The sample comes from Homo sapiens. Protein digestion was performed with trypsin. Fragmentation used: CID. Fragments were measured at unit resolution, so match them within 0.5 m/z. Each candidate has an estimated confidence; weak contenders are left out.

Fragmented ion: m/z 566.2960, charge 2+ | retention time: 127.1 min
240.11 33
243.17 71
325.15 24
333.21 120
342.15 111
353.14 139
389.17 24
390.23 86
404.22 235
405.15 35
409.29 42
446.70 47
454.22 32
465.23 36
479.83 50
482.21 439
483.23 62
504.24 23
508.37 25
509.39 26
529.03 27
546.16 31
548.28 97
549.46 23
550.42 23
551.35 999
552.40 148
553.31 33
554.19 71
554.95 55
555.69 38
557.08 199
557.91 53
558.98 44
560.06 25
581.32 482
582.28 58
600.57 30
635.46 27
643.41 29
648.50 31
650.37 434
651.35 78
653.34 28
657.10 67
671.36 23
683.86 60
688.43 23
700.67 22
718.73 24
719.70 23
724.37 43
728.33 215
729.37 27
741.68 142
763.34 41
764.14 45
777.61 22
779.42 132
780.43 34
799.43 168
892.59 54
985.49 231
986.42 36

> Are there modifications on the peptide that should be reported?
Yes, namely cyclisation to pyroglutamate on the N-terminus.

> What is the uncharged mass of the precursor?
1130.577 Da [(m/z − 1.00728) × 2].

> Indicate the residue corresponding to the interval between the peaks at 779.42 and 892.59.
The gap is 113.17, which matches leucine or isoleucine (L/I), residue mass 113.08.

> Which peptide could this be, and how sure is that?
(-17.03)-QQLEVFAWK
P(correct): 99%
Next best: -

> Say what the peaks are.
b2 240.11, a3 325.15, y2 333.21, b3 353.14, y6 2+ 390.23, y3 404.22, y3 iso1 405.15, a4 454.22, b4-NH3 465.23, b4 482.21, b4 iso1 483.23, y4 551.35, y4 iso1 552.40, precursor-H2O 2+ 557.08, b5 581.32, b5 iso1 582.28, y5 650.37, y5 iso1 651.35, b6 728.33, b6 iso1 729.37, y6 779.42, y6 iso1 780.43, b7 799.43, y7 892.59, b8 985.49, b8 iso1 986.42